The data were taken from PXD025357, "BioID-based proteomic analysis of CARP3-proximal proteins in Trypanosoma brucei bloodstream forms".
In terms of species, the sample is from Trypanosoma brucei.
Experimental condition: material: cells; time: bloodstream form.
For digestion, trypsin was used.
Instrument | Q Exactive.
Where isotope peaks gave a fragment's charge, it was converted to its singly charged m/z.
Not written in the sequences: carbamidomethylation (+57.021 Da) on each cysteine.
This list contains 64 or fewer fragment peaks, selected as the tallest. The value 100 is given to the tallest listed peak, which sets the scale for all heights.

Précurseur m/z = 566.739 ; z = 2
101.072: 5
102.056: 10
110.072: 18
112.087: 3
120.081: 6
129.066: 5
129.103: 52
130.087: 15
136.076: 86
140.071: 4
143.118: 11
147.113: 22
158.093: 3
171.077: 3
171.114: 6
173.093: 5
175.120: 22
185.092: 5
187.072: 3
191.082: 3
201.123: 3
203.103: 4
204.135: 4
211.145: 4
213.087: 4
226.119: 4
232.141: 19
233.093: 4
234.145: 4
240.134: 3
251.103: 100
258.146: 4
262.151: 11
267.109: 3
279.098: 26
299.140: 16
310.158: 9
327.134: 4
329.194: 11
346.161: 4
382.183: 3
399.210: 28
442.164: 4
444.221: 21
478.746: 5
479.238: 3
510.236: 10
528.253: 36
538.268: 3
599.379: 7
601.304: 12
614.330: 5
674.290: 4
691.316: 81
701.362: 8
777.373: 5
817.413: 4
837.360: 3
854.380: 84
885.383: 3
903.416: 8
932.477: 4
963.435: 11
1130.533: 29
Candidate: DYYYEHSR [confident]
Elemental formula: C51H65N13O17
Calculated monoisotopic mass: 1131.4621 Da
Bonds covered: 6 of 7
Peak annotations:
175.120 → y1
262.151 → y2
399.210 → y3
528.253 → y4
691.316 → y5
346.161 → y5^2
854.380 → y6
279.098 → b2
442.164 → b3
158.093 → y1-NH3
382.183 → y3-NH3
674.290 → y5-NH3
837.360 → y6-NH3
251.103 → a2
267.109 → internal EH
299.140 → internal YY-CO
327.134 → internal YY
102.056 → imm. E
110.072 → imm. H
112.087 → imm. R-NH3
136.076 → imm. Y